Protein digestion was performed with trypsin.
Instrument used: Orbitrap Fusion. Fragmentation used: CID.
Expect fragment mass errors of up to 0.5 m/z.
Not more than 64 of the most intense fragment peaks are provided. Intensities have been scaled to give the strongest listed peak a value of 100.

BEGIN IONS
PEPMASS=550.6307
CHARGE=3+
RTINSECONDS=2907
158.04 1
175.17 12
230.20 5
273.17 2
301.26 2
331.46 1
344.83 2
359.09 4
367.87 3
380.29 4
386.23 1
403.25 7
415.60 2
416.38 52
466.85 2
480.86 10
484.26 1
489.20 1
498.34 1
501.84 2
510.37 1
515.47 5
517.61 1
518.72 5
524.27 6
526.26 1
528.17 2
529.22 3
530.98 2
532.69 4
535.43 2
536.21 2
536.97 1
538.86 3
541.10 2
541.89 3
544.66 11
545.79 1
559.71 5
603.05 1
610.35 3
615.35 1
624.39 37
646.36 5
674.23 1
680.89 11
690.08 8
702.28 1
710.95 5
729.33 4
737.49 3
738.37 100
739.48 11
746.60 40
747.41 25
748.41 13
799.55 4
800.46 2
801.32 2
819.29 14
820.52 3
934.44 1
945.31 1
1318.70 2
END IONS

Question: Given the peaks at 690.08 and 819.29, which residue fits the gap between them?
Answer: Gap 129.21: glutamate (E), residue mass 129.04.

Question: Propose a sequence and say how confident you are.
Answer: (+229.16)-EK(+229.16)DESAELDR (99%)

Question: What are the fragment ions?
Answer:
- b9^2, 738.37
- b3^2, 416.38
- b7^2, 624.39
- y7, 819.29
- y1, 175.17
- precursor-H2O^3, 544.66
- b8^2, 680.89
- b4^2, 480.86
- y6, 690.08
- y3, 403.25
- b5^2, 524.27
- y9^2, 646.36
- b6^2, 559.71
- b9-H2O^2, 729.33
- b1, 359.09
- y2-NH3, 273.17

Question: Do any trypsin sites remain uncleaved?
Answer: It contains 1, located after K2.

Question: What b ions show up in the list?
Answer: b1, b3, b4, b5, b6, b7, b8 and b9.

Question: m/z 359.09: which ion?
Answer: m/z 359.09, ion b1, the first residue (E), charge 1+.

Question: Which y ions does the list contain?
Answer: y1, y3, y6, y7 and y9.